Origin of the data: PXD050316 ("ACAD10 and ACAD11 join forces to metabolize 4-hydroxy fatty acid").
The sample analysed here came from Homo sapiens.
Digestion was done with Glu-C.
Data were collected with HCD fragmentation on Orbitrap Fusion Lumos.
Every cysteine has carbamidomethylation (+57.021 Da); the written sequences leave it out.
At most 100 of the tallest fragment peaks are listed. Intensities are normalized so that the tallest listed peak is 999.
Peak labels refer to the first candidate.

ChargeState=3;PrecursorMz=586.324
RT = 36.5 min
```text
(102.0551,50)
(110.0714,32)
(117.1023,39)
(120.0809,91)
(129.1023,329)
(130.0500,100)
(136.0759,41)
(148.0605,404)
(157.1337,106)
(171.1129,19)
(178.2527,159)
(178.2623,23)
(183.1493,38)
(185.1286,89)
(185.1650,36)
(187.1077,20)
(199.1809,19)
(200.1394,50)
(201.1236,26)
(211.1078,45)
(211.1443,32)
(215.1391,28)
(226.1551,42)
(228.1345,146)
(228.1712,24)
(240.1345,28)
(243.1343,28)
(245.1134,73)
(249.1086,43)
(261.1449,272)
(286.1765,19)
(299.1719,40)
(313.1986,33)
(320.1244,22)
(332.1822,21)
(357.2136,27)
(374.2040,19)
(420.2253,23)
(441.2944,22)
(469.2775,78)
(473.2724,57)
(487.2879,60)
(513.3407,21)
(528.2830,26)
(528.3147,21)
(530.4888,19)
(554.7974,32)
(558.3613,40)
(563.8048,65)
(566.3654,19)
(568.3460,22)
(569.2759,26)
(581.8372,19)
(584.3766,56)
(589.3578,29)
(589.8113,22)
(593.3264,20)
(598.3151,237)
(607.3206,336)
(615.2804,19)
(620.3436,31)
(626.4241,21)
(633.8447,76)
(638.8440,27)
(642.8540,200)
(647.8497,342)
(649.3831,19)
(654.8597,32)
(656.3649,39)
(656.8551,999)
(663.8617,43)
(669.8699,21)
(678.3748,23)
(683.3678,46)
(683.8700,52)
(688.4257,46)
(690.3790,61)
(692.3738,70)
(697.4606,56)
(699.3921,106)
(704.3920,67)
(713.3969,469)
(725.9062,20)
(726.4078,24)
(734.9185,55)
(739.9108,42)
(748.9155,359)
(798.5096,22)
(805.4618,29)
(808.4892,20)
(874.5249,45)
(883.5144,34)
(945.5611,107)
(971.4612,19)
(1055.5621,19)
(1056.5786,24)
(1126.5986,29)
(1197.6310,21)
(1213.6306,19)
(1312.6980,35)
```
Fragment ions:
ion	m/z
y1 +E	148.0605
y2 +L	261.1449
y3 +A	332.1822
b3 +VGR	313.1986
b4 +K	441.2944
b8	883.5144
b10 +GD	1055.5621
b10^2	528.2830
b11 +A	1126.5986
b11^2	563.8048
b12 +S	1213.6306
b12^2	607.3206
b13 +V	1312.6980
b13^2	656.8551
b14^2 +I	713.3969
b15^2 +A	748.9155
b16^2 +L	805.4618
y1-18	130.0500
y2-18	243.1343
b11-18^2	554.7974
b12-18^2	598.3151
b13-18^2	647.8497
b14-18^2	704.3920
b15-18^2	739.9108
a2	129.1023
int. IA-28	157.1337
int. IA	185.1286
int. SV	187.1077
int. KP	226.1551
int. FGD	320.1244
int. PPTFGD	615.2804
imm E	102.0551
imm F	120.0809
Putative peptide: VGRKPPTFGDASVIALE
P(correct): 99%
Mods: none
Chemical formula: C79H129N21O24
Cleavages seen: 10 of 16
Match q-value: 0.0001
Species: Homo sapiens
Residues whose order the peaks leave open: V1-R3, P5-F8, G9-D10